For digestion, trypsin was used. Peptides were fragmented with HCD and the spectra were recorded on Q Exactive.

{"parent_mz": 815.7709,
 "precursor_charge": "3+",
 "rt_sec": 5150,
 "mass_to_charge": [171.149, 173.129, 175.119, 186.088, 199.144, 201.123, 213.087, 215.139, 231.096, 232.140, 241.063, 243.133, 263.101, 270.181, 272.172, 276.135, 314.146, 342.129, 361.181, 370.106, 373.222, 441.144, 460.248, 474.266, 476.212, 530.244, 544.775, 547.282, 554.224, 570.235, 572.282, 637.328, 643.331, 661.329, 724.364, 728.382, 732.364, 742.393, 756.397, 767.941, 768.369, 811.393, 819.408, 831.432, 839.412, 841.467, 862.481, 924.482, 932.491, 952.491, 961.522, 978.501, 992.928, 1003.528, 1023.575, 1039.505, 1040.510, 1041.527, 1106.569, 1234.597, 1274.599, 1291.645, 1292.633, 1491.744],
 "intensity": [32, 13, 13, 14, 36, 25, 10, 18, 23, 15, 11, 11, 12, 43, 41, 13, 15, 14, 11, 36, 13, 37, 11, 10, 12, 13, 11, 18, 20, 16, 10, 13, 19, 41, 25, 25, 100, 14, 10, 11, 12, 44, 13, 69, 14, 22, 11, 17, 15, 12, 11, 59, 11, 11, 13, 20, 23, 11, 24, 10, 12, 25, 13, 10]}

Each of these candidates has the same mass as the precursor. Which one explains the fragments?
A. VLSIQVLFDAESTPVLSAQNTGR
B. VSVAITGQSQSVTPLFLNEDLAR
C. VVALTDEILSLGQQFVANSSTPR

VVALTDEILSLGQQFVANSSTPR, choice C.

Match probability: 99%
Fragment annotation:
m/z 171.149: a2+
m/z 173.129: LS-CO internal
m/z 175.119: y1+
m/z 186.088: GQ internal
m/z 199.144: b2+
m/z 201.123: LS internal
m/z 215.139: LT internal
m/z 243.133: EI internal
m/z 270.181: b3+
m/z 272.172: y2+
m/z 276.135: QF internal
m/z 314.146: GQQ internal
m/z 373.222: y3+
m/z 460.248: y4+
m/z 544.775: y10-H2O++
m/z 547.282: y5+
m/z 661.329: y6+
m/z 728.382: b7+
m/z 732.364: y7+
m/z 831.432: y8+
m/z 841.467: b8+
m/z 978.501: y9+
m/z 1023.575: b10-H2O+
m/z 1106.569: y10+
m/z 1291.645: y12+
m/z 1491.744: y14+